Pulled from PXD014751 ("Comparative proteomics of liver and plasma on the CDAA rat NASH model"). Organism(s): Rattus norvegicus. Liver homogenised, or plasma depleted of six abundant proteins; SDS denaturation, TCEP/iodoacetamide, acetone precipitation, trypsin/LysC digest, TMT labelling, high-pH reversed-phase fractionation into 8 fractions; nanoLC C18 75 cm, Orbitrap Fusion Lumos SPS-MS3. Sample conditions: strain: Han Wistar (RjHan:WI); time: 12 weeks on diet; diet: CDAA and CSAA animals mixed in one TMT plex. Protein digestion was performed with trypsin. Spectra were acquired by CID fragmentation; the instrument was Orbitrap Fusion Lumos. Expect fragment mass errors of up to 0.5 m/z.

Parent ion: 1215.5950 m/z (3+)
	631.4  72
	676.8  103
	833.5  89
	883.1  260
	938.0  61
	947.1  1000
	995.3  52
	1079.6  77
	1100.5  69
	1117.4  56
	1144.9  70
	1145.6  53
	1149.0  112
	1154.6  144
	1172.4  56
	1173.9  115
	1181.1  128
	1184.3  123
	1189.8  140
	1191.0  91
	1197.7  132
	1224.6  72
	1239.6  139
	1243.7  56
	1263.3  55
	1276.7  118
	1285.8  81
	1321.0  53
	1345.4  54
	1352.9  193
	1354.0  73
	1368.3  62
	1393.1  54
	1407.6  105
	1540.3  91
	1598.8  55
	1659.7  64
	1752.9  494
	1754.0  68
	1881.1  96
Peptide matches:
  [TMT6plex]-GHALGETLAC[Carbamidomethyl]LPSEVQPGPSFLSQEEWESLF 0.90
Modified residues: a TMT 6/10/11-plex tag on the N-terminus and carbamidomethylation on C10; Share of listed intensity explained: 59%; Source protein: Fatty acid synthase (Fasn, P12785); Residues: 1345-1375; Organism: Rattus norvegicus; Neutral mass: 3643.763 Da; Peptide ends: one end was not made by the enzyme; Residues the ladder does not order: G1-A9, P12-E14, P17-G18, P19-F21, S23-F31
Ion assignments:
676.8	b11^2
833.5	b14^2
883.1	b15^2
938.0	b16-H2O^2
947.1	b16^2
1079.6	b9
1154.6	y9
1189.8	b21^2
1239.6	b10
1352.9	b11
1598.8	y13
1752.9	y15
1754.0	y15 iso1
1881.1	y16